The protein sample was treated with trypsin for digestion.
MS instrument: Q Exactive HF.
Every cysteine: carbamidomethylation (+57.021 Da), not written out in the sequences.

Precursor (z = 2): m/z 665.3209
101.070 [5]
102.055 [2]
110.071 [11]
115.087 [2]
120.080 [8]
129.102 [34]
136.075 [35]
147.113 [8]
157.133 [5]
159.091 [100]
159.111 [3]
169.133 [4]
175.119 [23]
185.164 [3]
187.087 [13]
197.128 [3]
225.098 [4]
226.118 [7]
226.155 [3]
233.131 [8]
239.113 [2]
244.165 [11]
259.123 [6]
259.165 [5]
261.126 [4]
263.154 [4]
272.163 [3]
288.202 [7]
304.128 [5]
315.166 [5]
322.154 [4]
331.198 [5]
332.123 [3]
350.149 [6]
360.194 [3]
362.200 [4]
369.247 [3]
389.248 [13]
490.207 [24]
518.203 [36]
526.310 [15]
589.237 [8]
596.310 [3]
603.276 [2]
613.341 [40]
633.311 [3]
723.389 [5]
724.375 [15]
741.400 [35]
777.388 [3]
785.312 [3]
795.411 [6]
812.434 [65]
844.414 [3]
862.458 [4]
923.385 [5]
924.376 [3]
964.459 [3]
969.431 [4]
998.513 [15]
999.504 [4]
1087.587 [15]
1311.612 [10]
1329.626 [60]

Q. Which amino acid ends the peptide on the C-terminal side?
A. Residue: arginine (R).

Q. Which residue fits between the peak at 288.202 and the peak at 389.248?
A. The spacing comes out at 101.046. That corresponds to threonine (T), residue mass 101.048.

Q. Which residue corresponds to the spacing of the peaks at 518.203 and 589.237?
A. The two peaks differ by 71.034; this matches alanine (A), residue mass 71.037.

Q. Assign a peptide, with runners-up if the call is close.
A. [-17.0265]-QGYWAQSHTLR
Confidence in the match: 99%

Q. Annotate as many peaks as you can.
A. 101.070 is imm(Q), 110.071 is imm(H), 136.075 is imm(Y), 159.091 is imm(W), 175.119 is y1, 225.098 is int SH, 239.113 is int HT, 288.202 is y2, 304.128 is a3, 322.154 is int YW-CO, 332.123 is b3, 350.149 is int YW, 362.200 is y6-H2O^2+, 389.248 is y3, 490.207 is a4, 518.203 is b4, 526.310 is y4, 589.237 is b5, 596.310 is y5-NH3, 613.341 is y5, 723.389 is y6-H2O, 724.375 is y6-NH3, 741.400 is y6, 795.411 is y7-NH3, 812.434 is y7, 923.385 is b8-H2O, 998.513 is y8, 1329.626 is prec

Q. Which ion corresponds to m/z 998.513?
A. m/z: 998.513 | Ion: y8 | Description: the last 8 residues (WAQSHTLR), charge 1+

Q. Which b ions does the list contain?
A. b3, b4 and b5.